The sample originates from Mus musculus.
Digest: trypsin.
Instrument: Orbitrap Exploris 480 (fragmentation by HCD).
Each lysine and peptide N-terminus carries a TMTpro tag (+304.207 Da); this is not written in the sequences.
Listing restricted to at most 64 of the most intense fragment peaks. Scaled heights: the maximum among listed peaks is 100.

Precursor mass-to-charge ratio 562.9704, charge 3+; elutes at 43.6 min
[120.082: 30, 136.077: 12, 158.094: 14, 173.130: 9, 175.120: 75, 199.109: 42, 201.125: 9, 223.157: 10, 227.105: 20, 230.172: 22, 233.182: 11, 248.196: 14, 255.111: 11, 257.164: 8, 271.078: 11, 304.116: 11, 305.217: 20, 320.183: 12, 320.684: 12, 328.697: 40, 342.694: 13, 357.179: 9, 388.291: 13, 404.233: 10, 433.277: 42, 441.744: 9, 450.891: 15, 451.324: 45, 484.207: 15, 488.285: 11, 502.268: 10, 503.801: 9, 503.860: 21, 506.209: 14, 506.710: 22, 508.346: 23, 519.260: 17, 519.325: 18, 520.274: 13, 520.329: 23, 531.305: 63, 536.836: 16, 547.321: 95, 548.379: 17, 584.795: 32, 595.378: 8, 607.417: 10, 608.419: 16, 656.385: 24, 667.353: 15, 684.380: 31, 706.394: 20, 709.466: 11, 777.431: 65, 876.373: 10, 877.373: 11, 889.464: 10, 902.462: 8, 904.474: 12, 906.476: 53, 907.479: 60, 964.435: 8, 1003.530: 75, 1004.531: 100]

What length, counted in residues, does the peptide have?
Number of residues: 12.

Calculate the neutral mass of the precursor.
In daltons, 1685.889, from (m/z − 1.00728) × 3.

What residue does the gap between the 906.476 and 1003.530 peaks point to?
The gap is 97.054, which matches proline (P), residue mass 97.053.

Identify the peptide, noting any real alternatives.
1. QNHPEAGEVFVR (99%)

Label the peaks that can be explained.
b2 = 547.32; y1 = 175.12; y9 = 1003.53; y7 = 777.43; y8 isotope = 907.48; y8 = 906.48; int PE-CO = 199.11; b1 = 433.28; b3 = 684.38; immonium F = 120.08; a3 = 656.39; y4 = 520.33; int PE = 227.11; y6 = 706.39; tag ion = 305.22; a2 = 519.33; int PEAGE = 484.21; b3-NH3 = 667.35; y1-NH3 = 158.09; b3++ = 342.69; y9++ = 502.27; y3-NH3 = 404.23; int AGEV = 357.18; y2-NH3 = 257.16

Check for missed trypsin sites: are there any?
The peptide contains none.